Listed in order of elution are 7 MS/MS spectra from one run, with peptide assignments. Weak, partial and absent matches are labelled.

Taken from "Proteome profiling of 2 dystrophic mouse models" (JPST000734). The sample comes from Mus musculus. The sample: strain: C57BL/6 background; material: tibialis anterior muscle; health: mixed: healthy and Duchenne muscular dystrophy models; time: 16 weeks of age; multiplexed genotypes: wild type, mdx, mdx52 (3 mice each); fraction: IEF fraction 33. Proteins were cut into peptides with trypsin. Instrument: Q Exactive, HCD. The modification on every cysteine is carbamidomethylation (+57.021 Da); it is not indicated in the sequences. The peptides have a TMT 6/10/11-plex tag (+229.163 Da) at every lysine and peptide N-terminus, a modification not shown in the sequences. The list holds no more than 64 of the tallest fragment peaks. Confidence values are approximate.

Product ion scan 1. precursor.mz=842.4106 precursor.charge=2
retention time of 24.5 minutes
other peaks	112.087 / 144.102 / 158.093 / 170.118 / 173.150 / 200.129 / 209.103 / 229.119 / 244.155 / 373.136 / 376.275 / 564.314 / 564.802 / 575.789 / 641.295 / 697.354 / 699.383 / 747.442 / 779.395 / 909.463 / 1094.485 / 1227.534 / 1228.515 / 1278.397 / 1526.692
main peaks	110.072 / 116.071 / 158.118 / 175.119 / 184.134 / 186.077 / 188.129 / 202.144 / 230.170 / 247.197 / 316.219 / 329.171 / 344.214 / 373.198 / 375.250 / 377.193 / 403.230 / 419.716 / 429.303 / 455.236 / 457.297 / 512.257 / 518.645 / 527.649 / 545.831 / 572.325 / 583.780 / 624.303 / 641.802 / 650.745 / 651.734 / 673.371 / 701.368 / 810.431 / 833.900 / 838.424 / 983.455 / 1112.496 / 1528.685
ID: NIDEHANE[+14.0157]DVER 80% / NIDEHANED[+14.0157]VER 5%
The peaks do not settle the modification site.
Peak assignments (best match):
| m/z | ion |
|---|---|
| 175.119 | y1 |
| 403.230 | y3 |
| 983.455 | y8 |
| 1112.496 | y9 |
| 1227.534 | y10 |
| 344.214 | b1 |
| 457.297 | b2 |
| 572.325 | b3 |
| 701.368 | b4 |
| 838.424 | b5 |
| 909.463 | b6 |
| 455.236 | b6^2 |
| 512.257 | b7^2 |
| 641.295 | b9^2 |
| 158.093 | y1-NH3 |
| 1094.485 | y9-H2O |
| 316.219 | a1 |
| 429.303 | a2 |
| 673.371 | a4 |
| 810.431 | a5 |
| 833.900 | precursor-NH3^2 |
| 209.103 | internal HA |
| 229.119 | internal ID |
| 373.136 | internal NE[+14.0157]D |
| 110.072 | immonium H |
| 112.087 | immonium R-NH3 |
| 230.170 | whole tag |

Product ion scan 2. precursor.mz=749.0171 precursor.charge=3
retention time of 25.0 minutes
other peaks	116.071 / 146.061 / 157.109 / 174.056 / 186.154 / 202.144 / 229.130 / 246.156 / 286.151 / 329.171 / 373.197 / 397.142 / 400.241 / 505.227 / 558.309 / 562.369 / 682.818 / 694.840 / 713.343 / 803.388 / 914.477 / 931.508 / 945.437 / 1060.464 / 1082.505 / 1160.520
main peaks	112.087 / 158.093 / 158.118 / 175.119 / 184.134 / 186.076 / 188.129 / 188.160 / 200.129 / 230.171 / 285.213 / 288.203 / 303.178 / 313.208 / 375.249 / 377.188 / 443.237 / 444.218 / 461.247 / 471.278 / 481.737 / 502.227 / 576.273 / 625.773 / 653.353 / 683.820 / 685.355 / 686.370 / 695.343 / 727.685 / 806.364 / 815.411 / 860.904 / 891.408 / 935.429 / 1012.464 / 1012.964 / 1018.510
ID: M[+15.9949]SASQEVW[+3.9949]DRTEDQSAR 85%
Share of listed intensity explained: 53%
Peak assignments:
| m/z | ion |
|---|---|
| 175.119 | y1 |
| 246.156 | y2 |
| 461.247 | y4 |
| 576.273 | y5 |
| 806.364 | y7 |
| 481.737 | y8^2 |
| 683.820 | y11^2 |
| 891.408 | y15^2 |
| 157.109 | y1-H2O |
| 158.093 | y1-NH3 |
| 229.130 | y2-NH3 |
| 443.237 | y4-H2O |
| 444.218 | y4-NH3 |
| 945.437 | y8-NH3 |
| 1060.464 | y9-NH3 |
| 625.773 | y10-NH3^2 |
| 400.241 | b2-CH4SO |
| 471.278 | b3-CH4SO |
| 558.309 | b4-CH4SO |
| 686.370 | b5-CH4SO |
| 815.411 | b6-CH4SO |
| 914.477 | b7-CH4SO |
| 727.685 | precursor-CH4SO^3 |
| 502.227 | internal DRTE |
| 112.087 | immonium R-NH3 |
| 230.171 | whole tag |

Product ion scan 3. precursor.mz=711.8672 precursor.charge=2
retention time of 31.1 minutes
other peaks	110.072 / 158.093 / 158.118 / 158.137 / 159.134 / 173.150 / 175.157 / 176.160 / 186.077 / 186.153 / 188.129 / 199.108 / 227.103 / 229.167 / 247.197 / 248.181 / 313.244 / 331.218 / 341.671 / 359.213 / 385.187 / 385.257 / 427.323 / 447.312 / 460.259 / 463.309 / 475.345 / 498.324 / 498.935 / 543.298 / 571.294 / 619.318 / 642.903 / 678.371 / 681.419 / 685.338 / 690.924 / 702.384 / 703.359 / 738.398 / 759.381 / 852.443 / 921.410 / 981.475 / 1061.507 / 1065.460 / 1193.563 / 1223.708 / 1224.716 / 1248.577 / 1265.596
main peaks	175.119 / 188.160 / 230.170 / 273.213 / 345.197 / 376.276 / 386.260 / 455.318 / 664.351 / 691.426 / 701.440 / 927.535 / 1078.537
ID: DPENGW[+31.9898]SK 90%
Share of listed intensity explained: 45%
Peak assignments:
| m/z | ion |
|---|---|
| 376.276 | y1 |
| 463.309 | y2 |
| 738.398 | y4 |
| 852.443 | y5 |
| 1078.537 | y7 |
| 345.197 | b1 |
| 571.294 | b3 |
| 685.338 | b4 |
| 664.351 | y3-NH3 |
| 1061.507 | y7-NH3 |
| 543.298 | a3 |
| 703.359 | precursor-NH3^2 |
| 230.170 | whole tag |

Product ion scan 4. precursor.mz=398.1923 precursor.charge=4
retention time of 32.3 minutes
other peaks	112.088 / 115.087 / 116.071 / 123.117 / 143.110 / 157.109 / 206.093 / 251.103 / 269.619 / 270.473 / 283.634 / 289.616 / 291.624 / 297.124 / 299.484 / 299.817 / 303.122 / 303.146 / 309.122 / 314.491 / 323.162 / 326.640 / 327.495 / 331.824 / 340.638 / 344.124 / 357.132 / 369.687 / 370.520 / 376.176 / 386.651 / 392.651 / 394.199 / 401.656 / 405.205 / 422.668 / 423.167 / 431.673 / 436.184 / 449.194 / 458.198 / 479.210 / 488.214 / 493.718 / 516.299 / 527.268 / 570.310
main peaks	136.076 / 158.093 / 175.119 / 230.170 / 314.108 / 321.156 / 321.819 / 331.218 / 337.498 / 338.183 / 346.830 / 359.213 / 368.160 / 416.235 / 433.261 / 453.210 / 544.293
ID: EGQALASNVDYR with a calcium ion in place of two protons (+37.947 Da) (unlocalised) 90%
Peak assignments:
| m/z | ion |
|---|---|
| 175.119 | y1 |
| 338.183 | y2 |
| 431.673 | y7^2 |
| 488.214 | y8^2 |
| 359.213 | b1 |
| 416.235 | b2 |
| 544.293 | b3 |
| 157.109 | y1-H2O |
| 158.093 | y1-NH3 |
| 321.156 | y2-NH3 |
| 344.124 | y5-NH3^2 |
| 422.668 | y7-H2O^2 |
| 479.210 | y8-H2O^2 |
| 527.268 | b3-NH3 |
| 331.218 | a1 |
| 516.299 | a3 |
| 112.088 | immonium R-NH3 |
| 136.076 | immonium Y |
| 230.170 | whole tag |

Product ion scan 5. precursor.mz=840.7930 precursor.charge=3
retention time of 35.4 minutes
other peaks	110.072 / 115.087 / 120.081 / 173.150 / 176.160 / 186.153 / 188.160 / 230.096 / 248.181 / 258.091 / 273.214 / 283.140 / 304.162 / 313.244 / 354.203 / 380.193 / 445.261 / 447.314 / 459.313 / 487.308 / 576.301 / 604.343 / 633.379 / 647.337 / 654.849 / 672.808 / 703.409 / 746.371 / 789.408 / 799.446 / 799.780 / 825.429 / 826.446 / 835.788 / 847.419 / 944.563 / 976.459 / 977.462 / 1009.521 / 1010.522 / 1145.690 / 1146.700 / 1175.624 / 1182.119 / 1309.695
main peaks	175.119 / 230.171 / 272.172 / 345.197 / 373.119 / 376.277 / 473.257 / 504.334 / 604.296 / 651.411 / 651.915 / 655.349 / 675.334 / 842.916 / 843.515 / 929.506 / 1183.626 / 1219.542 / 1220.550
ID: DQMAATEQDKTPLQ[+0.9840]QK 99%
Share of listed intensity explained: 55%
Peak assignments:
| m/z | ion |
|---|---|
| 376.277 | y1 |
| 504.334 | y2 |
| 633.379 | y3 |
| 843.515 | y5 |
| 944.563 | y6 |
| 651.411 | y7^2 |
| 345.197 | b1 |
| 473.257 | b2 |
| 604.296 | b3 |
| 675.334 | b4 |
| 746.371 | b5 |
| 847.419 | b6 |
| 976.459 | b7 |
| 1219.542 | b9 |
| 487.308 | y2-NH3 |
| 445.261 | a2 |
| 576.301 | a3 |
| 647.337 | a4 |
| 230.171 | whole tag |
| 651.915 | y7^2+i |
| 977.462 | b7+i |
| 1220.550 | b9+i |

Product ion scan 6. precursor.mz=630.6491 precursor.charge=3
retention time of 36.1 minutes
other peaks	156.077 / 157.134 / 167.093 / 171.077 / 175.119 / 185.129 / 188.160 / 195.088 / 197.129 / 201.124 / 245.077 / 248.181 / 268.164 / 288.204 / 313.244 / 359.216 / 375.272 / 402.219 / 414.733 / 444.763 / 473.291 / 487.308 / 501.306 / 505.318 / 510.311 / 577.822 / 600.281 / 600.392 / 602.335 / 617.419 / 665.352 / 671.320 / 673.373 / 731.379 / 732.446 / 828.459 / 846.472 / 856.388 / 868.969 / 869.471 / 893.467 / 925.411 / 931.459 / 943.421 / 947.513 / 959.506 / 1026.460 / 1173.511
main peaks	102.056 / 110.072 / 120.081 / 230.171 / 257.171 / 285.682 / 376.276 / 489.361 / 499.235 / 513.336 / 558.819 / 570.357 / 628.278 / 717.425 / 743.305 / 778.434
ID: GDD[-18.0106]EDISTEFGHK 85%
Share of listed intensity explained: 72%
Peak assignments:
| m/z | ion |
|---|---|
| 376.276 | y1 |
| 513.336 | y2 |
| 257.171 | y2^2 |
| 570.357 | y3 |
| 285.682 | y3^2 |
| 717.425 | y4 |
| 359.216 | y4^2 |
| 846.472 | y5 |
| 947.513 | y6 |
| 402.219 | b2 |
| 499.235 | b3 |
| 628.278 | b4 |
| 743.305 | b5 |
| 856.388 | b6 |
| 943.421 | b7 |
| 1173.511 | b9 |
| 828.459 | y5-H2O |
| 414.733 | y5-H2O^2 |
| 925.411 | b7-H2O |
| 1026.460 | b8-H2O |
| 600.281 | a4 |
| 167.093 | internal GH-CO |
| 195.088 | internal GH |
| 201.124 | internal IS |
| 245.077 | internal ED |
| 102.056 | immonium E |
| 110.072 | immonium H |
| 120.081 | immonium F |
| 230.171 | whole tag |

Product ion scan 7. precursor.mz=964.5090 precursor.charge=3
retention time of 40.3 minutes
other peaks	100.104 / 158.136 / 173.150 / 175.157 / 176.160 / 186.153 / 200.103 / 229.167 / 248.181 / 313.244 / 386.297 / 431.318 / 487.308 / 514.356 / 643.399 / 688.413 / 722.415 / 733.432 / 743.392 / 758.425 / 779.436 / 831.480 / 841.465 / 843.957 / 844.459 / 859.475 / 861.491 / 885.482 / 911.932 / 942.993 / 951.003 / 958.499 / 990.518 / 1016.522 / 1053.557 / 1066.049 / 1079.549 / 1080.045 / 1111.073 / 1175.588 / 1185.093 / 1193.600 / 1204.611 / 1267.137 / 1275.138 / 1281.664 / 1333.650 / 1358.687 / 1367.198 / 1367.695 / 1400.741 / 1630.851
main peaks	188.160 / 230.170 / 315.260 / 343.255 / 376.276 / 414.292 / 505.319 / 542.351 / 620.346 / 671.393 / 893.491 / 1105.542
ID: LAQESTMDVEN[-17.0265]DKQQLDEK 20% / LAQESTMDVENDKQ[-17.0265]QLDEK 15%
The peaks do not settle the modification site.
Peak assignments (best match):
| m/z | ion |
|---|---|
| 376.276 | y1 |
| 505.319 | y2 |
| 620.346 | y3 |
| 733.432 | y4 |
| 861.491 | y5 |
| 1175.588 | y16^2 |
| 1275.138 | y18^2 |
| 343.255 | b1 |
| 414.292 | b2 |
| 542.351 | b3 |
| 671.393 | b4 |
| 758.425 | b5 |
| 859.475 | b6 |
| 990.518 | b7 |
| 1105.542 | b8 |
| 1204.611 | b9 |
| 1333.650 | b10 |
| 1080.045 | b15^2 |
| 487.308 | y2-H2O |
| 722.415 | y8-H2O^2 |
| 841.465 | b6-H2O |
| 1185.093 | b17-H2O^2 |
| 315.260 | a1 |
| 386.297 | a2 |
| 514.356 | a3 |
| 643.399 | a4 |
| 831.480 | a6 |
| 958.499 | precursor-H2O^3 |
| 200.103 | internal AQ |
| 230.170 | whole tag |